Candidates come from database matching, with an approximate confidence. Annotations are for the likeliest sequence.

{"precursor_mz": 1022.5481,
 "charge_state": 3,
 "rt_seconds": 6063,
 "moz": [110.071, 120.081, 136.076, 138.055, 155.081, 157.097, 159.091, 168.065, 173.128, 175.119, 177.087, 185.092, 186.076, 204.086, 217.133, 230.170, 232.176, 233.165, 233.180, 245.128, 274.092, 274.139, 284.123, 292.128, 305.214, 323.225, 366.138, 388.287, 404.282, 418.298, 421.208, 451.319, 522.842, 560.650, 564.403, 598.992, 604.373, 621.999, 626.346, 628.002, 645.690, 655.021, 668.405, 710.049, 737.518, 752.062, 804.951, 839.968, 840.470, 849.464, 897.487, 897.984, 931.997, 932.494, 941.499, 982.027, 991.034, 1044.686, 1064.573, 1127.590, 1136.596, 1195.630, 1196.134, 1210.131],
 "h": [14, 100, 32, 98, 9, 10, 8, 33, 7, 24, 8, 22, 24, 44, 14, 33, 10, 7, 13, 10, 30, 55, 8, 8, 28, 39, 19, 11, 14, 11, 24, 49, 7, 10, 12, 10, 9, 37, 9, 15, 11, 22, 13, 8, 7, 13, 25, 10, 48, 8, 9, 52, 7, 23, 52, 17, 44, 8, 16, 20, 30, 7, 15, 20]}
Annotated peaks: 120.081 [Imm-F], 274.139 [y3], 941.499 [b12^2+], 897.984 [b11^2+], 840.470 [b10^2+], 991.034 [b13^2+], 136.076 [Imm-Y], 1136.596 [b16^2+], 305.214 [intact tag], 804.951 [b9^2+], 421.208 [y4], 932.494 [b12-18^2+], 185.092 [internal PS], 1210.131 [b17^2+], 1127.590 [b16-18^2+], 982.027 [b13-18^2+], 1064.573 [b14^2+], 110.071 [Imm-H], 217.133 [internal FP-28], 668.405 [b6^2+], 245.128 [internal FP], 157.097 [internal PS-28], 604.373 [b5^2+], 177.087 [y2], 1044.686 [b4], 292.128 [internal YQ], 522.842 [b4^2+], 737.518 [b1]
Top hit: [+304.2071]-K[+304.2071]GHIYQGSEADSVFSGFLIFPSA
Chance of being right: 0.99
Mods: a TMTpro tag on the N-terminus and a TMTpro tag on K1
Formula: C130[13C]14H215N29[15N]4O40
Calculated mass: 3064.6155 Da
Error: +2.3 ppm
Share of listed intensity explained: 51%
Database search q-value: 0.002
Protein match: Complement C1q subcomponent subunit A (C1QA, P02745)
Observed mass: 3064.622 Da
Residues whose order the peaks leave open: G2-I4, G7-E9, S15-G16, S22-A23

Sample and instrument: The sample originates from Homo sapiens. Digest: trypsin. Note that the data were acquired on Orbitrap Exploris 480 with HCD fragmentation.